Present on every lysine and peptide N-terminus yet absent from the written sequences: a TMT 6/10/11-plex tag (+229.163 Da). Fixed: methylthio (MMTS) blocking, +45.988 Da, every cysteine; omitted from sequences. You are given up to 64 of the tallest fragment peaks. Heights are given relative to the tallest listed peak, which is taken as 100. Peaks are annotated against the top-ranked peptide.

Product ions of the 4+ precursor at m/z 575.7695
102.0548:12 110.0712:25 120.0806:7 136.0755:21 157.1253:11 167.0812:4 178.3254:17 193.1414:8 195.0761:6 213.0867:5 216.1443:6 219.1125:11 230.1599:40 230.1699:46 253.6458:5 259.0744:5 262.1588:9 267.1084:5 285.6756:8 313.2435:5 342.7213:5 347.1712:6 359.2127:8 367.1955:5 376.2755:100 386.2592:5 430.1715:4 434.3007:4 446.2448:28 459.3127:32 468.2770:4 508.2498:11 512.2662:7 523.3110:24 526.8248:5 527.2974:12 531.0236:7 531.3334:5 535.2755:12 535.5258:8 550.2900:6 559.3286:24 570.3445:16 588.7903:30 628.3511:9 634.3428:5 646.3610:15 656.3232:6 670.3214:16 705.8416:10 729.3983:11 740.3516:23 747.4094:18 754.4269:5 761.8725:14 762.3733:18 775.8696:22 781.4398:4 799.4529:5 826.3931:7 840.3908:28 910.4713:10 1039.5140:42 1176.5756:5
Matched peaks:
376.2755  y(1) +K
523.3110  y(2) +M[Oxidation]
262.1588  y(2)^2
359.2127  b(1) +E
446.2448  b(2) +S
559.3286  b(3) +L
646.3610  b(4) +S
747.4094  b(5) +T
910.4713  b(6) +Y
1039.5140  b(7) +E
1176.5756  b(8) +H
588.7903  b(8)^2
670.3214  b(9)^2 +Y
705.8416  b(10)^2 +A
459.3127  y(2)-CH4SO
230.1599  y(2)-CH4SO^2
253.6458  y(2)-NH3^2
634.3428  y(3)-H2O
826.3931  y(5)-CH4SO
628.3511  b(4)-H2O
729.3983  b(5)-H2O
740.3516  b(11)-H3PO4^2
775.8696  b(12)-H3PO4^2
840.3908  b(13)-H3PO4^2
531.3334  a(3)
267.1084  internal EH
430.1715  internal YEH
102.0548  immonium E
110.0712  immonium H
136.0755  immonium Y
230.1699  tag ion
Peptide call: ESLSTYEHYAS[Phospho]AEM[Oxidation]K
Confidence: 99%
Close rivals: none in contention
Chemical formula: C91[13C]8H153N20[15N]2O36PS | Monoisotopic mass: 2299.0485 Da | Error: +0.2 ppm | Bond coverage: 12 of 14 | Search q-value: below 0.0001 | Protein match: Titin (Ttn, A2ASS6) | Precursor neutral mass: 2299.049 Da

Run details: This sample is of Mus musculus origin. The sample: strain: C57BL/6J; material: quadriceps muscle; extract: TiO2 phosphopeptide enrichment (acetyl-lysine flow-through); sex: male; mixed groups: young, aged, aged + Corylin, pooled reference. Enzyme used for proteolysis: trypsin. Spectra from Orbitrap Fusion Lumos.